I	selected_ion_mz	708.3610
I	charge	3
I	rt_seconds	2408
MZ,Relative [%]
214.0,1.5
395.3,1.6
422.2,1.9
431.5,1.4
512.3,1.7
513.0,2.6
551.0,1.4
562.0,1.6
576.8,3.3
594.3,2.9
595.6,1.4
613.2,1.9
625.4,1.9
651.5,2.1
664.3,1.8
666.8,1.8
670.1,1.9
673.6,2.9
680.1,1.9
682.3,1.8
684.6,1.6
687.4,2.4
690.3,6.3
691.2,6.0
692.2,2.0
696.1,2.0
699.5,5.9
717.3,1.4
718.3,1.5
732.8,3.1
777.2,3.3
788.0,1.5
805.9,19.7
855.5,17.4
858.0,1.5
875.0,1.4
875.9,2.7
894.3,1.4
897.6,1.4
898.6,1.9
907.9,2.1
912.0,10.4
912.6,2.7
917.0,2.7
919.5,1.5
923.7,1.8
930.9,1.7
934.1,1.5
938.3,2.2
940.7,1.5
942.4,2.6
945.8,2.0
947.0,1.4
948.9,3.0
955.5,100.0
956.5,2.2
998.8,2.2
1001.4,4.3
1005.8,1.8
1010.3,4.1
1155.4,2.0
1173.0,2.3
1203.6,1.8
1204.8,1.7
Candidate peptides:
* NVSLVGDFTEWKPVEM[+15.9949]QK [0.99]
Formula: C95H147N23O30S
Monoisotopic mass: 2122.0405 Da
Precursor error: +9.7 ppm
Intensity explained: 53%
Precursor neutral mass: 2122.061 Da
Fragment matches:
955.5	y16(2+)
805.9	y13(2+)
855.5	y14(2+)
912.0	y15(2+)
777.2	y12(2+)

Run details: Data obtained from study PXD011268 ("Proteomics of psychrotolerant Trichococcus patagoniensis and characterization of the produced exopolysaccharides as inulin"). The sample analysed here came from Trichococcus patagoniensis. The study examines cold adaptation in the psychrotolerant bacterium Trichococcus patagoniensis, which grows best at 30 °C but can grow below 0 °C and produces exopolysaccharide in the cold. Proteomes of cells grown at 0 °C and 30 °C were compared in quadruplicate cultures. Each sample was split into 4 gel slices, and the exopolysaccharide was characterised. Experimental condition: strain: DSM 18806T; material: cells; treatment: growth at 0 °C; extract: French press lysate, in-gel tryptic digest; fraction: gel slice c. The proteins underwent trypsin digestion. Setup: LTQ Orbitrap, CID. Fragments were measured at unit resolution, so match them within 0.5 m/z.